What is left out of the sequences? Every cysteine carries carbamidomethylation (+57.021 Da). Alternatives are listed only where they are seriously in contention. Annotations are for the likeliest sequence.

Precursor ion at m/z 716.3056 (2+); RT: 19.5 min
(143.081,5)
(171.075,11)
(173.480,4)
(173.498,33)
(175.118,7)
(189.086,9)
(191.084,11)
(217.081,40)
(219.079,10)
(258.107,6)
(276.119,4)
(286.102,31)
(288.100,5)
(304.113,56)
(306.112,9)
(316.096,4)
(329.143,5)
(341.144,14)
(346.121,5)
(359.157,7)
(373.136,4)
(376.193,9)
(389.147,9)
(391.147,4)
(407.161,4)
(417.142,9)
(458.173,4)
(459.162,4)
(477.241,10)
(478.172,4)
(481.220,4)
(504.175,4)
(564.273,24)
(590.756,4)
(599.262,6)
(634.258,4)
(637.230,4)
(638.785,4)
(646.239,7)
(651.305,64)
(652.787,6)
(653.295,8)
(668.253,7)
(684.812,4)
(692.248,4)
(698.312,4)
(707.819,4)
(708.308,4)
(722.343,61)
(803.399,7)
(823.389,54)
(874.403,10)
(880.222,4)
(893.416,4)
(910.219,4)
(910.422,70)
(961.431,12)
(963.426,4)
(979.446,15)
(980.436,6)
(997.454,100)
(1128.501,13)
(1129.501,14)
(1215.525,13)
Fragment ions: 175.118 -> y1; 376.193 -> y3; 477.241 -> y4; 564.273 -> y5; 651.305 -> y6; 722.343 -> y7; 823.389 -> y8; 910.422 -> y9; 997.454 -> y10; 1128.501 -> y11; 1215.525 -> y12; 217.081 -> b2; 304.113 -> b3; 979.446 -> y10-18; 599.262 -> y12-18^2+; 286.102 -> b3-18; 417.142 -> b4-18; 504.175 -> b5-18; 692.248 -> b7-18; 189.086 -> a2; 276.119 -> a3; 191.084 -> int(SM-28); 219.079 -> int(SM); 288.100 -> int(SMS-18); 306.112 -> int(SMS); 407.161 -> int(MSST); 1129.501 -> y11 13C
Peptide matches:
  TDSMSSTASSTSNR (prob. 99%)
Modifications: none
Molecular formula: C52H90N18O27S
Theoretical neutral mass: 1430.5944 Da
Explained intensity: 73%
Backbone bonds with an ion: 11 of 13
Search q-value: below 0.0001
Organism: Mus musculus
Observed mass: 1430.597 Da
Order not shown by the fragments: T1-D2, S12-N13

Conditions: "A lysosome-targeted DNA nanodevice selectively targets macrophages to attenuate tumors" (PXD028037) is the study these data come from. The sample was obtained from Mus musculus. The sample was digested using trypsin. Spectra were acquired by HCD fragmentation; the instrument was Orbitrap Fusion Lumos.